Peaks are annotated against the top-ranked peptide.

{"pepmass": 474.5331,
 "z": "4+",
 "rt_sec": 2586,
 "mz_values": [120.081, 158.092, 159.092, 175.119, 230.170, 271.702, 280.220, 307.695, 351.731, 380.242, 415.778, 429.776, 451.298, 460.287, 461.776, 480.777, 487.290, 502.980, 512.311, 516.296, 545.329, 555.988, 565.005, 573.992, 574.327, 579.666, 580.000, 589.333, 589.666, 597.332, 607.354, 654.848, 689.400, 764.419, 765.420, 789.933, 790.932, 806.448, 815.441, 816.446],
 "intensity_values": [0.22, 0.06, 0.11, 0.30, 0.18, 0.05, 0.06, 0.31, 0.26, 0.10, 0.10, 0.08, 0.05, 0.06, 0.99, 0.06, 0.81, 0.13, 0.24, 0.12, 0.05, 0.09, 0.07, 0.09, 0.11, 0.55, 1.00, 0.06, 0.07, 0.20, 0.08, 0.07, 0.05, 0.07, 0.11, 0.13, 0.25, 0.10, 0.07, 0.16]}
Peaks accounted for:
175.12 y1 +R
461.78 y5^2
597.33 y8^2 +GVD
654.85 y9^2 +D
351.73 b2^2 +[+229.1629]-K[+229.1629]D
380.24 b3^2 +G
429.78 b4^2 +V
487.29 b5^2 +D
589.33 b7^2 +FG
512.31 b8^3 +K[+229.1629]
158.09 y1-NH3
120.08 immonium F
159.09 immonium W
230.17 whole tag
Leading candidate: [+229.1629]-K[+229.1629]DGVDFGK[+229.1629]WR (secure, 99%)
PTMs: a TMT 6/10/11-plex tag on the N-terminus, a TMT 6/10/11-plex tag on K1 and a TMT 6/10/11-plex tag on K8; Mass error: -0.0 ppm; Cleavages seen: 8 of 9; From protein: Fructose-bisphosphate aldolase B (Aldob, Q91Y97); Taxon: Mus musculus; Order taken from the database: F6-G7

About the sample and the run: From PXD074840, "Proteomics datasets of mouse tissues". Organism(s): Mus musculus. Sample conditions: strain: C57BL/6N; sex: male and female mixed in TMT set. Digestion enzyme: trypsin. Measured on Orbitrap Exploris 240 (HCD).